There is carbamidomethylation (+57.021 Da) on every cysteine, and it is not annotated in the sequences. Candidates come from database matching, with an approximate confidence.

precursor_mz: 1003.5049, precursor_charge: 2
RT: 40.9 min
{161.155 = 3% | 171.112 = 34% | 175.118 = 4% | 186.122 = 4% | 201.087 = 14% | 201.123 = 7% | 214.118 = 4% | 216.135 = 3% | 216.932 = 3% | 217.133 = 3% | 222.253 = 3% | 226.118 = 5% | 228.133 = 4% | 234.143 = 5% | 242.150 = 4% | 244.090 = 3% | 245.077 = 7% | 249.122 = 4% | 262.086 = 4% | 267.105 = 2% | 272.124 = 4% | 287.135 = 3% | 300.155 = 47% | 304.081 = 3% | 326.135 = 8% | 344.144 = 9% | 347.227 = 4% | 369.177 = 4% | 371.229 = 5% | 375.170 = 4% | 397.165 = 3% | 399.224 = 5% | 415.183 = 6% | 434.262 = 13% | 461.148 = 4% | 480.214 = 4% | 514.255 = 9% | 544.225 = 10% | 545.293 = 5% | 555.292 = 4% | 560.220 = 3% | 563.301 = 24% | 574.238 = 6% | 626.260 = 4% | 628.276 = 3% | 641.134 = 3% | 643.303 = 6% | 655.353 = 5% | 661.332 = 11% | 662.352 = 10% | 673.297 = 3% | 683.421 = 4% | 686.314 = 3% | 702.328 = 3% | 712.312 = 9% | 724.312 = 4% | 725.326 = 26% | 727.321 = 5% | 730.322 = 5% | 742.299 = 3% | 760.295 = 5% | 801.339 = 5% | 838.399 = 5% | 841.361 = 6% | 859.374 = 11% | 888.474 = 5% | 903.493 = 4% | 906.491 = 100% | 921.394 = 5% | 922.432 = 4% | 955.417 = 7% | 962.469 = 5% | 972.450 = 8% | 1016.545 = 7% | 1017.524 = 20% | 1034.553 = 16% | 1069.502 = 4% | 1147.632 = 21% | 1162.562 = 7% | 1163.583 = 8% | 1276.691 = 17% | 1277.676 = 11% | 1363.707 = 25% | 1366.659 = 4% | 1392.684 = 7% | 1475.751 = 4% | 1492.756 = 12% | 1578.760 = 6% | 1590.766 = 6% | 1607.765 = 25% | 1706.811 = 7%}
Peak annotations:
234.143 y2
347.227 y3
434.262 y4
563.301 y5
906.491 y8
1034.553 y9
1147.632 y10
1276.691 y11
1363.707 y12
1492.756 y13
1607.765 y14
171.112 b2
300.155 b3
399.224 b4
514.255 b5
730.322 b7
859.374 b8
972.450 b9
216.135 y2-H2O
545.293 y5-H2O
888.474 y8-H2O
1016.545 y9-H2O
1017.524 y9-NH3
1590.766 y14-NH3
712.312 b7-H2O
841.361 b8-H2O
371.229 a4
702.328 a7
201.087 internal AE
201.123 internal SL
226.118 internal QP
242.150 internal LQ
245.077 internal DE
326.135 internal EVD-H2O
344.144 internal EVD
415.183 internal AEVD
461.148 internal DESE
Peptide candidates: {"VAEVDESELQPFVESLSK": "99%"}
Mods: none | Theoretical neutral mass: 2004.9892 Da | Precursor error: +3.0 ppm | Cleavages seen: 13 of 17 | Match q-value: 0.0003 | From protein: Delta-1-pyrroline-5-carboxylate dehydrogenase 12A1, mitochondrial (LOC104221295, A0A1U7W7J9) | Location: 76-93 | Measured neutral mass: 2004.995 Da

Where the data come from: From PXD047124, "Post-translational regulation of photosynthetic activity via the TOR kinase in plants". The sample under study is from Nicotiana benthamiana. Recorded for this sample: material: leaf; treatment: biotin labelling; time: 30 min; extract: streptavidin enrichment of biotinylated proteins. The digestion used trypsin. These are HCD spectra acquired on Q Exactive.